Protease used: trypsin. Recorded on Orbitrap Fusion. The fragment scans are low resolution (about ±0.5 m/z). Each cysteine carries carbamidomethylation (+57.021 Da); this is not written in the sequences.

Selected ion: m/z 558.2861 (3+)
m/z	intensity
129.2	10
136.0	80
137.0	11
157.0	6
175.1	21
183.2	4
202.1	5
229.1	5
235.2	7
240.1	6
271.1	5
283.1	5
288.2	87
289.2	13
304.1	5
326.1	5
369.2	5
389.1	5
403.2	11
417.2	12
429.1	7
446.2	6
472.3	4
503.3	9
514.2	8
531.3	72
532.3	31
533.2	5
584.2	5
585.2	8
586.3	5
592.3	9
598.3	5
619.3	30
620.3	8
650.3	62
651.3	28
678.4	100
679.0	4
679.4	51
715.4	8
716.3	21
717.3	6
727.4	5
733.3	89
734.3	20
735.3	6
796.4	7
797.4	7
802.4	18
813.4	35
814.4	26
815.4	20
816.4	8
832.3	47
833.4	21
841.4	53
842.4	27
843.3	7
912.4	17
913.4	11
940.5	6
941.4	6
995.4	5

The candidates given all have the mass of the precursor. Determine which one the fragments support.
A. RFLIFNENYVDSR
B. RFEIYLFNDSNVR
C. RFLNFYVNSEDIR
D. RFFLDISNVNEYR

Candidate C.

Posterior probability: 0.99
What each peak is: y1 (175.1); y2 (288.2); y3 (403.2); y3^2+ (202.1); y4 (532.3); y5 (619.3); y6 (733.3); y7 (832.3); y8 (995.4); b2 (304.1); b3 (417.2); b4 (531.3); b5 (678.4); b6 (841.4); b7 (940.5); y1-18 (157.0); y2-17 (271.1); y6-17 (716.3); a1 (129.2); a3 (389.1); a4 (503.3); a5 (650.3); immonium Y (136.0); y4 iso1 (533.2); y5 iso1 (620.3); y6-17 iso1 (717.3); y6 iso1 (734.3); y7 iso1 (833.4); b6 iso1 (842.4)